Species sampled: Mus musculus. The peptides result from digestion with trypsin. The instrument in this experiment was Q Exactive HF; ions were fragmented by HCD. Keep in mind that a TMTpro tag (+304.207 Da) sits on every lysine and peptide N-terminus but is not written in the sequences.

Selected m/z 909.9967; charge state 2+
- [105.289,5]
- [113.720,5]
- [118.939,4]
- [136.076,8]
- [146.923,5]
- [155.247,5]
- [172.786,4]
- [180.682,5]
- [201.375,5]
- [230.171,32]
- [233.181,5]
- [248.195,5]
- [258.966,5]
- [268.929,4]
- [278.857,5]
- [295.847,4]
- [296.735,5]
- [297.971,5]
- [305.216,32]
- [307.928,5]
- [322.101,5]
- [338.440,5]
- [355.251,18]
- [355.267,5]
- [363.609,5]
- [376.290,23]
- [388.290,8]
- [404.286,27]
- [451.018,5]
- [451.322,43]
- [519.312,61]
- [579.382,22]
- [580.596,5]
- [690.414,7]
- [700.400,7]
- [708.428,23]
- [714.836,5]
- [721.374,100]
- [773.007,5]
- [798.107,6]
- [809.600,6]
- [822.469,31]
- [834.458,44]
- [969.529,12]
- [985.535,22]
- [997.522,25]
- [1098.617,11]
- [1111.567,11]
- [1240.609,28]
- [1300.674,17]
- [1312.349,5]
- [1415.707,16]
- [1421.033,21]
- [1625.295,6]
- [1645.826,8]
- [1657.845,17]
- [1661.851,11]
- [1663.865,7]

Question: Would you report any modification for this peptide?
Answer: No, none.

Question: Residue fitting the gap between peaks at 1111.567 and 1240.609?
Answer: The residue matching the gap of 129.042 is glutamate (E), residue mass 129.043.

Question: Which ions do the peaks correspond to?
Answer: y1 (451.322) | y2 (579.382) | y3 (708.428) | y4 (822.469) | y5 (985.535) | y6 (1098.617) | y8 (1300.674) | y9 (1415.707) | b1 (404.286) | b2 (519.312) | b4 (721.374) | b5 (834.458) | b6 (997.522) | b7 (1111.567) | b8 (1240.609) | y3-H2O (690.414) | a1 (376.290) | a6 (969.529) | immonium Y (136.076) | cleaved tag (305.216)

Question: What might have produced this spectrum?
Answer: VDSDLYNEQK, probability 99%

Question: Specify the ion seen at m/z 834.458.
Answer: Ion: b5. m/z: 834.458. Corresponds to the first 5 residues (VDSDL), charge 1+.